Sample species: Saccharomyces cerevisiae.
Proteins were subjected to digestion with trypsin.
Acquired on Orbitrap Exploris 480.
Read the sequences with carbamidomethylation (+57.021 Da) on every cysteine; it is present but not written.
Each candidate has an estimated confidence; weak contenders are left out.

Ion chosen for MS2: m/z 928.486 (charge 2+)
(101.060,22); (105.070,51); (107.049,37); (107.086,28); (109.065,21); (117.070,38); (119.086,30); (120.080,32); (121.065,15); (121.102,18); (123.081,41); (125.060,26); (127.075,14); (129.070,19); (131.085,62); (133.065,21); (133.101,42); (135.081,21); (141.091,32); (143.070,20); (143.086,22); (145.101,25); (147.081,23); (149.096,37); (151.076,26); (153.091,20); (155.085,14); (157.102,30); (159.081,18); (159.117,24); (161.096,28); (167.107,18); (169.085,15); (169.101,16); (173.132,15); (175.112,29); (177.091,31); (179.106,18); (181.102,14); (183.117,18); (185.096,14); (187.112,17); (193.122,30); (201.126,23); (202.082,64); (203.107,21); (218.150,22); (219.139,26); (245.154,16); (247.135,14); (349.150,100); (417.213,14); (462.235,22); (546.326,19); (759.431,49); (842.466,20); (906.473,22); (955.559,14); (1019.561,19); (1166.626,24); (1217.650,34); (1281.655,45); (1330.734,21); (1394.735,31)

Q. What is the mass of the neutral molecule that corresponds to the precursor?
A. The m/z less the proton mass (1.00728), all multiplied by 2, is 1854.957 Da.

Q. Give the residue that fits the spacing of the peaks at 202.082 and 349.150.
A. A difference of 147.068 is observed; it matches phenylalanine (F), residue mass 147.068.

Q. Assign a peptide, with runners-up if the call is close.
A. SNFLIDFLM(ox)GGVSAAVAK (firm)

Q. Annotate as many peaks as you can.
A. 218.150 -> y2, 546.326 -> y6, 759.431 -> y9, 906.473 -> y10, 1019.561 -> y11, 1166.626 -> y12, 1281.655 -> y13, 1394.735 -> y14, 202.082 -> b2, 349.150 -> b3, 462.235 -> b4, 201.126 -> y2-17, 955.559 -> y11-64, 1217.650 -> y13-64, 1330.734 -> y14-64, 120.080 -> imm. F